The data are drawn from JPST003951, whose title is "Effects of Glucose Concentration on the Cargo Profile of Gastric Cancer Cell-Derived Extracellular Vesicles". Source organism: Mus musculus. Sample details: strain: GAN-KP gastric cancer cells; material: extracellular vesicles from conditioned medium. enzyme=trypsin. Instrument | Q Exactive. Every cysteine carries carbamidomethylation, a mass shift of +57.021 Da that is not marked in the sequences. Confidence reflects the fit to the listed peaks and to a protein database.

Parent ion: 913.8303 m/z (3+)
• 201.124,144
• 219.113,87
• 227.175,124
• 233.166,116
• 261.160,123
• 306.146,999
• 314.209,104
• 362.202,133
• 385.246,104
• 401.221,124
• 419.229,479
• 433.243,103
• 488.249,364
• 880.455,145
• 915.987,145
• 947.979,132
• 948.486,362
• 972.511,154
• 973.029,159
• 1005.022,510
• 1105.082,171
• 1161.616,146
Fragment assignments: 362.20 y3 +NTK, 433.24 y4 +A, 1161.62 y11, 947.98 y18²⁺, 306.15 b3 +SAF, 419.23 b4 +L, 915.99 y18-CH4SO²⁺, 401.22 b4-H2O, 201.12 internal LS, 219.11 internal AF, 227.18 internal LL, 233.17 internal FL-CO, 261.16 internal FL, 314.21 internal LLS, 385.25 internal SILA
Match: SAFLLSILAFVDMVARPSM(ox)GLAANTK
Confidence: very low
Other candidates: SAFLLSILAFVDM(ox)VARPSMGLAANTK [very low]
Measured neutral mass: 2738.469 Da